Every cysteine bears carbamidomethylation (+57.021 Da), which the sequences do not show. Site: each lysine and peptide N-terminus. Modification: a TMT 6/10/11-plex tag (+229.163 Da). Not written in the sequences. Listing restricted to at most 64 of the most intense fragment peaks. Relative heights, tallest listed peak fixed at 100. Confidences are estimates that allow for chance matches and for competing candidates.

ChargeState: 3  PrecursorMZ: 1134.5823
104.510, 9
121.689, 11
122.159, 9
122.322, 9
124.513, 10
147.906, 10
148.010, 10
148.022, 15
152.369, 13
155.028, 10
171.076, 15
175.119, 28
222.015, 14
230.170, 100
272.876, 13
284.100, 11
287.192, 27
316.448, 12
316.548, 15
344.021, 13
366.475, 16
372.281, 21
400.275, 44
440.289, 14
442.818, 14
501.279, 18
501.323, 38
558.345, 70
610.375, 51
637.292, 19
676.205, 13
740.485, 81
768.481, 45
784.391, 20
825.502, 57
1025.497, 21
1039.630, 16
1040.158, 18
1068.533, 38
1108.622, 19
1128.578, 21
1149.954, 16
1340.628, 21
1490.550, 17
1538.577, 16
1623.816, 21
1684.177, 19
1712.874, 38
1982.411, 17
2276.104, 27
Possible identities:
- GLTGPIGP(ox)P(ox)GP(ox)AGAP(ox)GDKGEAGPSGP(ox)P(ox)GPTGAR (prob. 25%)
- GLTGPIGP(ox)P(ox)GPAGAP(ox)GDKGEAGP(ox)SGP(ox)P(ox)GPTGAR (prob. 5%)
The peaks do not settle the modification site.
Observed mass: 3400.725 Da
Fragment ions (first sequence):
175.119: y1
230.170: intact tag
287.192: b1
372.281: a2
400.275: b2
501.279: y5
501.323: b3
558.345: b4
740.485: a6
768.481: b6
784.391: y8
825.502: b7
1025.497: y11
1108.622: b10
1128.578: p-H2O+++
2276.104: y23-H2O

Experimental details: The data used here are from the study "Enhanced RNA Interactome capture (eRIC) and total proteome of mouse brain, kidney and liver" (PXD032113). Organism of origin: Mus musculus. The sample: strain: C57BL/6J; genotype: wild type. Proteins were subjected to digestion with trypsin. MS/MS acquired on Orbitrap Fusion Lumos.